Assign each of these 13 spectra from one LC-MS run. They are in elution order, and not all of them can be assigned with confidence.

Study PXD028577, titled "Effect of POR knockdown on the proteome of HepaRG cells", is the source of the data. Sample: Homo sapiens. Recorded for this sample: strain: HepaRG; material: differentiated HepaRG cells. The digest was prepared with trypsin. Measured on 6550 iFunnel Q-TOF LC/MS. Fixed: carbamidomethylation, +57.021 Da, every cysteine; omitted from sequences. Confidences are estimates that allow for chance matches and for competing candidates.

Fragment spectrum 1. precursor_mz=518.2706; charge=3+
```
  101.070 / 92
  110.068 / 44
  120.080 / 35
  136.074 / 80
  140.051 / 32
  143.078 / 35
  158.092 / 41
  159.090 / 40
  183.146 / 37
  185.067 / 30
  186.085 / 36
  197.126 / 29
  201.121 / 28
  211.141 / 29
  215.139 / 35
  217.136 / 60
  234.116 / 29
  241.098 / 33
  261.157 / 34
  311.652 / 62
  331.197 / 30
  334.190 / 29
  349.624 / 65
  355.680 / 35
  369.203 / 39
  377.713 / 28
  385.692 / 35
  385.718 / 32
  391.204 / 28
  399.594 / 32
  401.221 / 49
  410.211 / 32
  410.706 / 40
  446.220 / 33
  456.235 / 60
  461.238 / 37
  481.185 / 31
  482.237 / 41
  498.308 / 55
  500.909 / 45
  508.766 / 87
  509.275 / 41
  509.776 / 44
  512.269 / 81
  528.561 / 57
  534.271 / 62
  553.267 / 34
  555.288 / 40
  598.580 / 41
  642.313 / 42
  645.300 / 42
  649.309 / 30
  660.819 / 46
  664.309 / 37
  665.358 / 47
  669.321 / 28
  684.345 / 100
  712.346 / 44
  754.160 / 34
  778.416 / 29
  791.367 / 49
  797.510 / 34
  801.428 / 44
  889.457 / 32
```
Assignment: NAIHTFVQSGSHLAA
How sure: toss-up
Precursor neutral mass: 1551.790 Da
Explained peaks: {"y6": 555.288, "y7": 642.313, "y8^2": 385.692, "y10^2": 508.766, "b2": 186.085, "b6": 684.345, "b8^2": 456.235, "a2": 158.092, "parent-H2O^3": 512.269, "Imm-Q": 101.070, "Imm-H": 110.068, "Imm-F": 120.080}

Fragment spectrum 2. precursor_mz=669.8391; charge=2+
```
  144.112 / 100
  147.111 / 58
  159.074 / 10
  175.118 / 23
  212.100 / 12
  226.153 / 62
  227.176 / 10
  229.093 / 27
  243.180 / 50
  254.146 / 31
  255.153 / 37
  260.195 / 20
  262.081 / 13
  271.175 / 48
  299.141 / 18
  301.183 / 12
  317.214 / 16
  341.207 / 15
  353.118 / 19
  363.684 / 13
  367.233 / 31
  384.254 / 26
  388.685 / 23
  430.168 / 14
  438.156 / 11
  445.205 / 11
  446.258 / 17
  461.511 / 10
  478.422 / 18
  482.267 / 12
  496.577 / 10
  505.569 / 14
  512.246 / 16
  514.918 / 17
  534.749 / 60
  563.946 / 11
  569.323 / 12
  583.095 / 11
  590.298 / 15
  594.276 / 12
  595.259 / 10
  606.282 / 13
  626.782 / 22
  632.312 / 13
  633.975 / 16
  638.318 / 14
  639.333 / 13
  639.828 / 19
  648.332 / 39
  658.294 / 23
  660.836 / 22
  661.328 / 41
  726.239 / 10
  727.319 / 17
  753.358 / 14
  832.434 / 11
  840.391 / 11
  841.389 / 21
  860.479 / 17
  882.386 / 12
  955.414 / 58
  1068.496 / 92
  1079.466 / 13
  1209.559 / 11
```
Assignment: K[Carbamyl]VLDSFCEGLK
How sure: toss-up
Not ruled out: [Carbamyl]-KVLDSFCEGLK, long shot
Too few site-determining ions to place the modification firmly.
Precursor neutral mass: 1337.664 Da
Explained peaks under the best match: {"y1": 147.111, "y2": 260.195, "y3": 317.214, "y4": 446.258, "y5": 606.282, "y6": 753.358, "y7": 840.391, "y8": 955.414, "y9": 1068.496, "y9^2": 534.749, "b2": 271.175, "b3": 384.254, "b9": 1079.466, "b2-NH3": 254.146, "b3-NH3": 367.233, "b4-NH3": 482.267, "a1": 144.112, "a2": 243.180, "parent-H2O^2": 660.836, "parent-NH3^2": 661.328}

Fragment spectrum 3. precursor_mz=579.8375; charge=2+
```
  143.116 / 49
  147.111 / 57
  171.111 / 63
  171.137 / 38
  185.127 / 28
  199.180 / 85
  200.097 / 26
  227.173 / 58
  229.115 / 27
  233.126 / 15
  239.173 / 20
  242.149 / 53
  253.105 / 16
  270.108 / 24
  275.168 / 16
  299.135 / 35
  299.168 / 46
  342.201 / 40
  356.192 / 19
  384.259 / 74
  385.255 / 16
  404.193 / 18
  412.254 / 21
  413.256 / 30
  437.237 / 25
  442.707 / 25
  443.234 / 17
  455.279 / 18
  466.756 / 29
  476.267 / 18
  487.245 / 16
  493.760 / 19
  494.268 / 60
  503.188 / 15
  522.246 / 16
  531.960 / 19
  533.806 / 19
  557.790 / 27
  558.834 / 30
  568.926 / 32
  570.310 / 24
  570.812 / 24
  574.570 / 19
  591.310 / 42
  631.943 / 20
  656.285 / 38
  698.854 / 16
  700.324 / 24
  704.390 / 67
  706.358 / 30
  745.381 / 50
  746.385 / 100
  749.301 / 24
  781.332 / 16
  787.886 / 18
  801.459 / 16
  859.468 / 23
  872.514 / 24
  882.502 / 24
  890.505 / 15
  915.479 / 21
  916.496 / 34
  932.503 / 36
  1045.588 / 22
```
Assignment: ILDLIESGK[Carbamyl]K
How sure: likely
Not ruled out: ILDLIESGKK[Carbamyl], long shot
Too few site-determining ions to place the modification firmly.
Precursor neutral mass: 1157.660 Da
Explained peaks under the best match: {"y1": 147.111, "y5": 591.310, "y6": 704.390, "y8": 932.503, "y8^2": 466.756, "y9": 1045.588, "b2": 227.173, "b3": 342.201, "b4": 455.279, "y8-NH3": 915.479, "a2": 199.180}

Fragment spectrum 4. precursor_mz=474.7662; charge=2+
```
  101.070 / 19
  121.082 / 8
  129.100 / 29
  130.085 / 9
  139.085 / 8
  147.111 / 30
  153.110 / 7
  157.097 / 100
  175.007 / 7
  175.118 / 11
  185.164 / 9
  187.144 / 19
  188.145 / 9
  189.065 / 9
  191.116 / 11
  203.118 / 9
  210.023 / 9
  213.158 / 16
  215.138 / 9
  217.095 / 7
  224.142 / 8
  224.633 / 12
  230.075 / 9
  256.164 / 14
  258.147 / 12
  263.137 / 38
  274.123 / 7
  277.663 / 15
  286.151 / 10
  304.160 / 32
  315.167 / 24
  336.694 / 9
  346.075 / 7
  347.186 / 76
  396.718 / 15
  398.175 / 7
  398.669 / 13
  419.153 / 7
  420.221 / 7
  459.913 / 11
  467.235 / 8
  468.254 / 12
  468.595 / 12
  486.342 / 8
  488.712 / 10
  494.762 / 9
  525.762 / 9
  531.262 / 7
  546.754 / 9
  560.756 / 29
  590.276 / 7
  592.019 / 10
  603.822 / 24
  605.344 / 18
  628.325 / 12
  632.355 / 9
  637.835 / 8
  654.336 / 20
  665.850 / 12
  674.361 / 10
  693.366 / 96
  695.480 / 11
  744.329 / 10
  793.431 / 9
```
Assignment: not identified
Precursor neutral mass: 947.518 Da

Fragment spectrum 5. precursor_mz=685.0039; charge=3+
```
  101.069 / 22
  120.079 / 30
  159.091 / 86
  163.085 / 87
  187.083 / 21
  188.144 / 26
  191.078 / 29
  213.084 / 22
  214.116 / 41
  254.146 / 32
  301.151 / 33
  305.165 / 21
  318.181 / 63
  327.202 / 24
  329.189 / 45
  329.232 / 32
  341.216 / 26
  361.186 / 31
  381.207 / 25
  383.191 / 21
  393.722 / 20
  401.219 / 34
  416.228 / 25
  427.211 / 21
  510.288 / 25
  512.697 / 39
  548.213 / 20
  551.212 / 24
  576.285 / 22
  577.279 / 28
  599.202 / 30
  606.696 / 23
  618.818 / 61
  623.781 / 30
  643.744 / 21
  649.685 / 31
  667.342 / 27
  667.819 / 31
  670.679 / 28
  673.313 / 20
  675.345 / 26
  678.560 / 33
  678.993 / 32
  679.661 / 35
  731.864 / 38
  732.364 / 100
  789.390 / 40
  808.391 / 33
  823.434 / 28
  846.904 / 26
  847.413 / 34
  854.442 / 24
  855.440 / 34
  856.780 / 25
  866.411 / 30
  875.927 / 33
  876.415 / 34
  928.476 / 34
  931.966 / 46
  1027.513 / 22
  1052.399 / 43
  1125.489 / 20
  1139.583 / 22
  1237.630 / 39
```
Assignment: [Carbamyl]-FLGTEPEPDAVGLDSGHIR
How sure: toss-up
Precursor neutral mass: 2051.990 Da
Explained peaks: {"y8": 854.442, "y11": 1139.583, "y12^2": 618.818, "y14^2": 731.864, "y16^2": 846.904, "y18^2": 931.966, "b1": 191.078, "b3": 361.186, "y17-H2O^2": 866.411, "a1": 163.085, "parent-H2O^3": 678.993, "int. AVGL": 341.216, "int. PDAV": 383.191, "Imm-F": 120.079, "y16^2+i": 847.413}

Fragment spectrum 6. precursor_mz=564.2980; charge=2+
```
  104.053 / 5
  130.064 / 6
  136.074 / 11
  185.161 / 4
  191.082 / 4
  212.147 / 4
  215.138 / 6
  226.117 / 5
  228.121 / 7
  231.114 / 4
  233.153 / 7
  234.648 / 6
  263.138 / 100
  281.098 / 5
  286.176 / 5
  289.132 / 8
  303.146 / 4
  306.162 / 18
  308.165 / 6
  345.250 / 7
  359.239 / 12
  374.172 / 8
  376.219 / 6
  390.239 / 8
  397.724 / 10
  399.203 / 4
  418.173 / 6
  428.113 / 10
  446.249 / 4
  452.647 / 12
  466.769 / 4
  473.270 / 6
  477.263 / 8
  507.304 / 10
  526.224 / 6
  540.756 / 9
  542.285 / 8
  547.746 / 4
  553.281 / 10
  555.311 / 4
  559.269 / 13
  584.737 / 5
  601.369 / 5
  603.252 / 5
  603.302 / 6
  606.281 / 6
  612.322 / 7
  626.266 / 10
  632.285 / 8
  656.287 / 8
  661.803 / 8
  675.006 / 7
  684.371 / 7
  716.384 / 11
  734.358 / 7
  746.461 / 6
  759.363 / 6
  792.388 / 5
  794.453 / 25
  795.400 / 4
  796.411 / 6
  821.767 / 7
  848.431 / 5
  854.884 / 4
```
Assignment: LTAYAMTIPF
How sure: very likely
Chemical formula: C54H82N10O14S | Precursor neutral mass: 1126.581 Da | Residues the ladder does not order: L1-T2, Y4-M6, P9-F10
Explained peaks: {"y2": 263.138, "y3": 376.219, "y4": 477.263, "b2": 215.138, "b3": 286.176, "b7-H2O": 734.358, "Imm-M": 104.053, "Imm-Y": 136.074}

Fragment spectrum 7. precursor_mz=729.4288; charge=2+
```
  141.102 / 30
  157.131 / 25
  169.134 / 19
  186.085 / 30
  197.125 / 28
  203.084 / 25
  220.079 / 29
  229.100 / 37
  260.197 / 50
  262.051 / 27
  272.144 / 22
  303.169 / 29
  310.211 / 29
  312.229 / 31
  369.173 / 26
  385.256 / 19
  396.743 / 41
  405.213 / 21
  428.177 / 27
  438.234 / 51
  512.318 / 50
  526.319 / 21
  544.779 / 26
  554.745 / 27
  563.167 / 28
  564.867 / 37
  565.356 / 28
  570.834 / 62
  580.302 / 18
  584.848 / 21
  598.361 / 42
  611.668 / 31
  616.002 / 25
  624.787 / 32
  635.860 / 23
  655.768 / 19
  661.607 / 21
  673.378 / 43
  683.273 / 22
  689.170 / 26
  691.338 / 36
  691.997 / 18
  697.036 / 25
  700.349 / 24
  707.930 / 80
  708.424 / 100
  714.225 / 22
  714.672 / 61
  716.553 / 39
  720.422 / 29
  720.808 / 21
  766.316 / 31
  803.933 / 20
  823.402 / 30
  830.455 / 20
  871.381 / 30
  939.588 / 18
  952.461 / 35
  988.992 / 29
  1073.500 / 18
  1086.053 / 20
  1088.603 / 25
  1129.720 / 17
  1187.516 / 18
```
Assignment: unknown
Precursor neutral mass: 1456.843 Da

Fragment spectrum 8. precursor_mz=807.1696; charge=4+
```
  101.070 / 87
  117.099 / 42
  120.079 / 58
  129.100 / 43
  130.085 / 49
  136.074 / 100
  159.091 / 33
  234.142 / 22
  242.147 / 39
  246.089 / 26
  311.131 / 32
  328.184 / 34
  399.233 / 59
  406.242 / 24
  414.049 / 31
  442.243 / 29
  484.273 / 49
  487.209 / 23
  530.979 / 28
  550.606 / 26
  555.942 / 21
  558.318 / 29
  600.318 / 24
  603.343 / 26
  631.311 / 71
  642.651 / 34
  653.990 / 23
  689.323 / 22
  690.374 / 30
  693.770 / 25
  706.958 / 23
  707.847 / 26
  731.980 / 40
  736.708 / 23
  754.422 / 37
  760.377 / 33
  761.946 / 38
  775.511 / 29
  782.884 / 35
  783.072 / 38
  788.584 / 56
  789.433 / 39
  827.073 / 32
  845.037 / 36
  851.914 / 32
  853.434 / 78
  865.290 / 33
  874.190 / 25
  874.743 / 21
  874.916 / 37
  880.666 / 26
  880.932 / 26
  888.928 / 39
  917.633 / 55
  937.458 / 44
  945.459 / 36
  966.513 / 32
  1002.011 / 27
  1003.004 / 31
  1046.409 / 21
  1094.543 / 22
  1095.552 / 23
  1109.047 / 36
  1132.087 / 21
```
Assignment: ESWHGKPLPK[Carbamyl]NMAEQIIQEIYSQIQSK
How sure: long shot
Not ruled out: [Carbamyl]-ESWHGKPLPKNMAEQIIQEIYSQIQSK, long shot; ESWHGK[Carbamyl]PLPKNMAEQIIQEIYSQIQSK, long shot
Too few site-determining ions to place the modification firmly.
Precursor neutral mass: 3224.649 Da
Explained peaks under the best match: {"y2": 234.142, "y5": 603.343, "y6": 690.374, "y7": 853.434, "y8": 966.513, "y9": 1095.552, "y13^2": 789.433, "b13^2": 760.377, "b15^2": 888.928, "b16^2": 945.459, "b17^2": 1002.011, "y1-H2O": 129.100, "y1-NH3": 130.085, "y17-H2O^2": 1003.004, "int. EQII": 484.273, "Imm-Q": 101.070, "Imm-Y": 136.074, "Imm-W": 159.091}

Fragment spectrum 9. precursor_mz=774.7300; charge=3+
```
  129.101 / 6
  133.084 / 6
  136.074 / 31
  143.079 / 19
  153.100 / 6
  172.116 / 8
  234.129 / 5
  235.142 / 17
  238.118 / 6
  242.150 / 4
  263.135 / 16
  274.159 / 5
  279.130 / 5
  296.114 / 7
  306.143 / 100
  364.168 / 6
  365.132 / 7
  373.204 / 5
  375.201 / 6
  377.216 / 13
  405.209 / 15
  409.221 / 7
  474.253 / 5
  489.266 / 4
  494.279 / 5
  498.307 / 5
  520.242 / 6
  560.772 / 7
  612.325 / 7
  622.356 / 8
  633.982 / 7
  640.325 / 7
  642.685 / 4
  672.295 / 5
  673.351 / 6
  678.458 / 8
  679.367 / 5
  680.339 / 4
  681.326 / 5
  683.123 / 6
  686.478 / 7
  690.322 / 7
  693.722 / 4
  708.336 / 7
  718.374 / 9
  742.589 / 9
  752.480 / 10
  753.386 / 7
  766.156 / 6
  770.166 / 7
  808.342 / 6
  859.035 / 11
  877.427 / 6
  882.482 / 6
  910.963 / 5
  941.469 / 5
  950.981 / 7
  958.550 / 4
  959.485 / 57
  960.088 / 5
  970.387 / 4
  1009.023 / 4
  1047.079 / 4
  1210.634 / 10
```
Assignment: [Carbamyl]-VYVPTGFSAFPFELLHTPEK
How sure: long shot
Precursor neutral mass: 2321.168 Da
Explained peaks: {"y3": 373.204, "y4": 474.253, "y10": 1210.634, "y11^2": 679.367, "y16^2": 910.963, "y17^2": 959.485, "y18^2": 1009.023, "b1": 143.079, "b2": 306.143, "b3": 405.209, "y1-H2O": 129.101, "y17-NH3^2": 950.981, "a3": 377.216, "int. YV-CO": 235.142, "int. YV": 263.135, "Imm-Y": 136.074}

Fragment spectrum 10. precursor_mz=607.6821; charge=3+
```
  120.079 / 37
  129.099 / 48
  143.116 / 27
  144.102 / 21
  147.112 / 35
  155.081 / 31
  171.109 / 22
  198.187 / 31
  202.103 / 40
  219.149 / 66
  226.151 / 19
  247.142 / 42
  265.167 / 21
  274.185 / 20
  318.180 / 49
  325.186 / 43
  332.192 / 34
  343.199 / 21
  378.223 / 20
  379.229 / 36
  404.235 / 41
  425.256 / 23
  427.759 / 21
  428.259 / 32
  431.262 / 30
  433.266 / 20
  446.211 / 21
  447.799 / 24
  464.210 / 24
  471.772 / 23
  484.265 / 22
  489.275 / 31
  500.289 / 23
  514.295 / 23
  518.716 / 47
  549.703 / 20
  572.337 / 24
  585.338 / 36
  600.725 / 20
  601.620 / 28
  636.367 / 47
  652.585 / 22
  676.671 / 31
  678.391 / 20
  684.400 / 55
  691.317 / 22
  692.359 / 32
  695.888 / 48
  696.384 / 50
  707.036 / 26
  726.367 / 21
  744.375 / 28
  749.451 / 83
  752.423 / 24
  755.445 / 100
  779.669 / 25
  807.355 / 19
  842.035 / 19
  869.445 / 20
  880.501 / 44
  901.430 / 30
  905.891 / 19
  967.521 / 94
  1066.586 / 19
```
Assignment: FVALPGVAVSMLNVYLK
How sure: near certain
Chemical formula: C87H141N19O21S | Precursor neutral mass: 1820.024 Da | Residues the ladder does not order: F1-V2, P5-G6, S10-M11, N13-L16
Explained peaks: {"y1": 147.112, "y5": 636.367, "y6": 749.451, "y8": 967.521, "y8^2": 484.265, "y9": 1066.586, "y13^2": 695.888, "y14^2": 752.423, "b2": 247.142, "b3": 318.180, "b4": 431.262, "b6": 585.338, "b7": 684.400, "b8": 755.445, "a2": 219.149, "int. PGVA": 325.186, "Imm-F": 120.079, "y13^2+i": 696.384}

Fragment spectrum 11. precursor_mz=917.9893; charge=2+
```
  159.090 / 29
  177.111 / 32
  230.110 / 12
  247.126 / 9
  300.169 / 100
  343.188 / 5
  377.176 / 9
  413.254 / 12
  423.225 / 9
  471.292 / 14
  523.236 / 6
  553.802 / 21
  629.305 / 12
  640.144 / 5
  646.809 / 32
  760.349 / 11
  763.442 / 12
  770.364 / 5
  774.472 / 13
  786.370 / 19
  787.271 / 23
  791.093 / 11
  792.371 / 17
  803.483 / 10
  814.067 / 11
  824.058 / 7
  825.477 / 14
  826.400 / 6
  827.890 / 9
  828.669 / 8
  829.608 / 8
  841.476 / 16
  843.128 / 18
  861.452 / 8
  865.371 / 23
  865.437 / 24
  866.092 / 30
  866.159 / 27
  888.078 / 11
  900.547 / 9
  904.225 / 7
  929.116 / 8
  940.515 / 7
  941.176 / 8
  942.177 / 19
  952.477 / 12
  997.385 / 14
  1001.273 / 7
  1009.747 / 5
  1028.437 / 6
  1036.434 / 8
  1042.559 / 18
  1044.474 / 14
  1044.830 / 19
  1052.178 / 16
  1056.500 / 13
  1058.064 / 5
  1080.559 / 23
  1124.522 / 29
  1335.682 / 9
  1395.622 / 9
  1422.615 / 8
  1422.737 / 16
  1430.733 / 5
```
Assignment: LWISN[Ammonia-loss]GGLADIFTVFAK
How sure: long shot
Precursor neutral mass: 1833.964 Da
Explained peaks: {"y7": 825.477, "y8": 940.515, "y13": 1335.682, "y14": 1422.737, "y16^2": 861.452, "b2": 300.169, "b3": 413.254, "Imm-W": 159.090}

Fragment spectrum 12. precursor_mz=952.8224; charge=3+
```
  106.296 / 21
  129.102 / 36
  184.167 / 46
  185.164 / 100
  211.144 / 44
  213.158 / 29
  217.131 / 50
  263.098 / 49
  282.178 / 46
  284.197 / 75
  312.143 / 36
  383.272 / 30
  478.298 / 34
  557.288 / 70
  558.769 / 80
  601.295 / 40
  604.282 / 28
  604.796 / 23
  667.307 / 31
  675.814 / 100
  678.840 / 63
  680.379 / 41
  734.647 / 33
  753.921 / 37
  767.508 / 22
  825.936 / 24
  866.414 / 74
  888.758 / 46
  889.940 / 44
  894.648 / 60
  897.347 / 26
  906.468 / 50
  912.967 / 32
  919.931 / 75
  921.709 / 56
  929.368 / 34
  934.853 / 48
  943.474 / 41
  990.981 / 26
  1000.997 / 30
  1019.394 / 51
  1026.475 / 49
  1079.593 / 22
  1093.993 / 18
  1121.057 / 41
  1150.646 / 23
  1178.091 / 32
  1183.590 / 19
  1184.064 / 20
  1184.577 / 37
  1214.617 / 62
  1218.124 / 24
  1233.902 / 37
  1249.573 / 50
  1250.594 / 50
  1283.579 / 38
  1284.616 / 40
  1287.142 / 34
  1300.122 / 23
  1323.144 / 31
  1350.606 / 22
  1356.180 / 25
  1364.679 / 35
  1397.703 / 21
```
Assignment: not identified
Precursor neutral mass: 2855.445 Da

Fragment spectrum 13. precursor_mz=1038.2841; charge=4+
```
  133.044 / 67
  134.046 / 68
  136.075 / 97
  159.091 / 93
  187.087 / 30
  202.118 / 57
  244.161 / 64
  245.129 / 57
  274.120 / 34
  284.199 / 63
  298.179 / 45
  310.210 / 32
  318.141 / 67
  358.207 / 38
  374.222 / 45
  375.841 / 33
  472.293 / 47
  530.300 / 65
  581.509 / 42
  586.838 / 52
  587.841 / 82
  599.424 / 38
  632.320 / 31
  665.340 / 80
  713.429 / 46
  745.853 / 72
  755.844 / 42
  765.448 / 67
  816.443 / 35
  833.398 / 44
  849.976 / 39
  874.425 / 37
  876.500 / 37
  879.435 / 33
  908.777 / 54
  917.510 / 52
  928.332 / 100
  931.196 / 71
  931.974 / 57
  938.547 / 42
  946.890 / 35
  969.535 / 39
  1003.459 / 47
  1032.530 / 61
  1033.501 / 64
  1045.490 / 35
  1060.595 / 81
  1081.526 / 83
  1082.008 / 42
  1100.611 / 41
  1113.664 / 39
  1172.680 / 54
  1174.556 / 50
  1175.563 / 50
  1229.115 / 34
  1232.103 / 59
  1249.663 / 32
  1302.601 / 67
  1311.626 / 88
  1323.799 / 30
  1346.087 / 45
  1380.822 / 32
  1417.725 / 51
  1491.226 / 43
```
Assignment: CLQQALHTFQN[Ammonia-loss]DIHVYPIWLCPFILPSQPGLVHPK
How sure: long shot
Not ruled out: CLQ[Ammonia-loss]QALHTFQNDIHVYPIWLCPFILPSQPGLVHPK, long shot; CLQQ[Ammonia-loss]ALHTFQNDIHVYPIWLCPFILPSQPGLVHPK, long shot; CLQQALHTFQ[Ammonia-loss]NDIHVYPIWLCPFILPSQPGLVHPK, long shot
Too few site-determining ions to place the modification firmly.
Precursor neutral mass: 4149.107 Da
Explained peaks under the best match: {"y2": 244.161, "y10^2": 530.300, "y11": 1172.680, "y11^2": 586.838, "y14^2": 765.448, "b2": 274.120, "b18^2": 1081.526, "b19^2": 1174.556, "b21^3": 874.425, "b7-H2O": 833.398, "b21-NH3^2": 1302.601, "a1": 133.044, "Imm-Y": 136.075, "Imm-W": 159.091}